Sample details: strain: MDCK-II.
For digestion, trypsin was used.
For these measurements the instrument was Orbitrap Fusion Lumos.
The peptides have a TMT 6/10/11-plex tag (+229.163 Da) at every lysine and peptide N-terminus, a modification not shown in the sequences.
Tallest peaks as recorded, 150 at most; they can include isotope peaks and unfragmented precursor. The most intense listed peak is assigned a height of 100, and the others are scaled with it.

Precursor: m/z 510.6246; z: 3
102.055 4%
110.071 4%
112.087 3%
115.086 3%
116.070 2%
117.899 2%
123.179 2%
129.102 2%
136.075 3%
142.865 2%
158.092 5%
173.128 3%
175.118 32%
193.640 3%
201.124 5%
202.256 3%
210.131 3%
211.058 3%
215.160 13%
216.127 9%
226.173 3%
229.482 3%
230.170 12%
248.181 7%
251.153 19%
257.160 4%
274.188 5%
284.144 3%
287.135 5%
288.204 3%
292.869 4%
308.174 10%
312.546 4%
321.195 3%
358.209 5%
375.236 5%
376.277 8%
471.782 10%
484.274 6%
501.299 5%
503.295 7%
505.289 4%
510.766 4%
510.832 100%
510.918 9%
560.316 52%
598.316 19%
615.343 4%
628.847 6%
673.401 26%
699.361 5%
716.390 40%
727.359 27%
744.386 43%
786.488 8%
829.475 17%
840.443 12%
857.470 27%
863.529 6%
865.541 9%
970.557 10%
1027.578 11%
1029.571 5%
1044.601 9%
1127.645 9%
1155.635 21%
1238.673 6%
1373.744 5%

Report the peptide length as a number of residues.
It contains 11 residues.

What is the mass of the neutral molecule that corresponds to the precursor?
It comes to 1528.852 Da, via (m/z − 1.00728) × 3.

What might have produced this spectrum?
#1 RDNELIGQTVR (secure, 99%)

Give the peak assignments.
- y5+, 560.32
- b4+, 744.39
- a4+, 716.39
- y1+, 175.12
- b4-NH3+, 727.36
- b5+, 857.47
- y6+, 673.40
- b8+, 1155.64
- b3-NH3+, 598.32
- b2++, 251.15
- a5+, 829.48
- intact tag, 230.17
- b5-NH3+, 840.44
- b7+, 1027.58
- b6+, 970.56
- b3++, 308.17
- a8+, 1127.65
- y7+, 786.49
- y4+, 503.30
- b9++, 628.85
- b2-NH3+, 484.27
- b9-H2O+, 1238.67
- internal GQT, 287.14
- y9+, 1029.57
- y3+, 375.24
- y2+, 274.19
- y3-NH3+, 358.21
- y1-NH3+, 158.09
- internal TV, 201.12
- b2+, 501.30
- y2-NH3+, 257.16
- b3+, 615.34
- b7-H2O++, 505.29
- imm. E, 102.06
- b1++, 193.64
- internal TV-CO, 173.13
- imm. R-NH3, 112.09

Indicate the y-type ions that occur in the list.
y1, y2, y3, y4, y5, y6, y7 and y9.

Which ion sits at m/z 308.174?
The peak at m/z 308.174 is the ion b3++, which here means the first 3 residues (RDN), charge 2+.

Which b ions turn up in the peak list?
b1, b2, b3, b4, b5, b6, b7, b8 and b9.